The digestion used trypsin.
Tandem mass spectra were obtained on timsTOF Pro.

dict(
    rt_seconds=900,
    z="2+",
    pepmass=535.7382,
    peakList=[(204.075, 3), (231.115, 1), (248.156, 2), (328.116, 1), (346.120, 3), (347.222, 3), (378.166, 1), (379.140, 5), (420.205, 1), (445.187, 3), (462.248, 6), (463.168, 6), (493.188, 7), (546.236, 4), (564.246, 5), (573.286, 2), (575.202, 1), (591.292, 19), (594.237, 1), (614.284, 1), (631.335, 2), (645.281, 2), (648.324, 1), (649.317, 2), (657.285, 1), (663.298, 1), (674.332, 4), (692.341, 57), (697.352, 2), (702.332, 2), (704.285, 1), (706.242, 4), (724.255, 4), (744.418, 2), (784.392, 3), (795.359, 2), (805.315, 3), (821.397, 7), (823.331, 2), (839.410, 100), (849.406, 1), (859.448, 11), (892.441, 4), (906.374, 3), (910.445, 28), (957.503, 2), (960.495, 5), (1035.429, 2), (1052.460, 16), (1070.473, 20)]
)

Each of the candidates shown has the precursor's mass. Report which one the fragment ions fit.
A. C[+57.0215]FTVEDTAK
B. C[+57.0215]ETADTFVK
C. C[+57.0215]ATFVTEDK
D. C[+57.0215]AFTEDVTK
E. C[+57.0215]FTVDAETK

C[+57.0215]AFTEDVTK, choice D.

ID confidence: 0.99
Identified fragments: 839.410: y7, 692.341: y6, 910.445: y8, 1070.473: precursor, 591.292: y5, 493.188: internal FTED, 821.397: y7-H2O, 462.248: y4, 379.140: b3, 674.332: y6-H2O, 892.441: y8-H2O, 706.242: b6-H2O, 724.255: b6, 347.222: y3, 445.187: internal TEDV, 805.315: b7-H2O, 906.374: b8-H2O, 204.075: a2, 346.120: internal TED, 573.286: y5-H2O, 823.331: b7, 248.156: y2, 420.205: y7++